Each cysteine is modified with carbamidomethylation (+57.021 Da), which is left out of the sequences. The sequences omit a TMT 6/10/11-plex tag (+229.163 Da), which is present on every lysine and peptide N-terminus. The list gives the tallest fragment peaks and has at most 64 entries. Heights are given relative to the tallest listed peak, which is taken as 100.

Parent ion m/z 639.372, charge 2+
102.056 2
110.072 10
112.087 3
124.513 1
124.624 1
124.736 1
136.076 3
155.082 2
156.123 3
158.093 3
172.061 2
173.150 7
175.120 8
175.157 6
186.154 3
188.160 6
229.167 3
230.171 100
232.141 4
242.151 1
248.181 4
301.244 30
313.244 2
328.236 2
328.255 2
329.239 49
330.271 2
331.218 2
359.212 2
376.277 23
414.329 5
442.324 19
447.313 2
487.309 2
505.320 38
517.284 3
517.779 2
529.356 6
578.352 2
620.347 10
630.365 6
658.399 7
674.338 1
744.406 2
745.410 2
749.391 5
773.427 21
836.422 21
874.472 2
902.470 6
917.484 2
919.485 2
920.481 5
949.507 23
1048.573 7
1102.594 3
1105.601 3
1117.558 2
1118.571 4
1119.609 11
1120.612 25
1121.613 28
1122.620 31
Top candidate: VISEDEK, confident
PTMs: only the fixed ones | Calculated monoisotopic mass: 1276.7280 Da | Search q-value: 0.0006 | Source protein: 60S ribosomal protein L13 (RPL13, I3JF29) | Neutral mass: 1276.729 Da
Annotation:
376.277  y1
505.320  y2
620.347  y3
749.391  y4
836.422  y5
949.507  y6
329.239  b1
442.324  b2
529.356  b3
658.399  b4
773.427  b5
902.470  b6
487.309  y2-H2O
301.244  a1
414.329  a2
874.472  a6
630.365  precursor-H2O²⁺
102.056  E immonium
230.171  cleaved tag

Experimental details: Species: Oreochromis niloticus niloticus. Conditions of this sample: fraction: 5. Digestion was done with trypsin. MS/MS on Q Exactive, fragmentation by HCD.